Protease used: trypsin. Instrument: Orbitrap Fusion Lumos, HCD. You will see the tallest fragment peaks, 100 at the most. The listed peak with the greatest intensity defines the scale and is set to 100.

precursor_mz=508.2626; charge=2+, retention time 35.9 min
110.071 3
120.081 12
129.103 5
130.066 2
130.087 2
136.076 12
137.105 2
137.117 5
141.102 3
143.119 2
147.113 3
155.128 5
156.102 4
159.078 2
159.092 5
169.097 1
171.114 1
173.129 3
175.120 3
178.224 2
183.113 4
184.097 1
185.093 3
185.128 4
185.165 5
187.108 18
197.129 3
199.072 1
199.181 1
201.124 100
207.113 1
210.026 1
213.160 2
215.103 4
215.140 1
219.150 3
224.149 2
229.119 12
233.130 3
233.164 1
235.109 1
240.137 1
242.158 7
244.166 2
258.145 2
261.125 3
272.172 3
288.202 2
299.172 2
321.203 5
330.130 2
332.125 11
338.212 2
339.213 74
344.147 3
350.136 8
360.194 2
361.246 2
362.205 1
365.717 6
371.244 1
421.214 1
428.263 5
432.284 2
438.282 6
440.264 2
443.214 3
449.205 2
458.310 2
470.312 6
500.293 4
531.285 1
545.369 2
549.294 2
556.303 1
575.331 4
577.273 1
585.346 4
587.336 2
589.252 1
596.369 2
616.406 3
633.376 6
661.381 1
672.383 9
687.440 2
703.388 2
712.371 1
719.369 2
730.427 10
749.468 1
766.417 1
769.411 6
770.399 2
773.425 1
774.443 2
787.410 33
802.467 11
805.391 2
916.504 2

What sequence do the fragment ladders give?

For precursor m/z 508.2626 and charge 2+: neutral mass 1014.511 Da.

y series, reading in from the C-terminus, initial value water plus a proton (19.018):
y1 155.128: +136.110 = K(+8.01)
y2 242.158: +87.030 = S
y3 339.213: +97.055 = P
y4 438.282: +99.069 = V
y5 585.346: +147.064 = F
y6 672.383: +87.037 = S
y7 787.410: +115.027 = D
From the final y ion to the whole peptide (MH+): 228.11 = a gap, perhaps D + L/I, or E + V, or M + P

We read the b series from the N-terminus, starting from a proton (1.007):
b2 229.119: +228.112 = a gap, perhaps D + L/I, or E + V, or M + P
b3 344.147: +115.028 = D

Result: [228.112 Da]DSFVPSK(+8), incomplete where a mass is shown.

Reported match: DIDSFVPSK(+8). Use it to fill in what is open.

228.112: DI, 228.111 by calculation
The whole peptide comes to 1014.511 Da, against 1014.511 measured.

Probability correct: 99%
Marked peaks: 155.128 = y1, 242.158 = y2, 339.213 = y3, 438.282 = y4, 585.346 = y5, 672.383 = y6, 787.410 = y7, 229.119 = b2, 344.147 = b3, 137.117 = y1-H2O, 224.149 = y2-H2O, 321.203 = y3-H2O, 201.124 = a2, 185.093 = PS internal, 197.129 = VP internal, 207.113 = SF-CO internal, 235.109 = SF internal, 332.125 = DSF-H2O internal, 350.136 = DSF internal, 449.205 = DSFV internal, 120.081 = imm(F)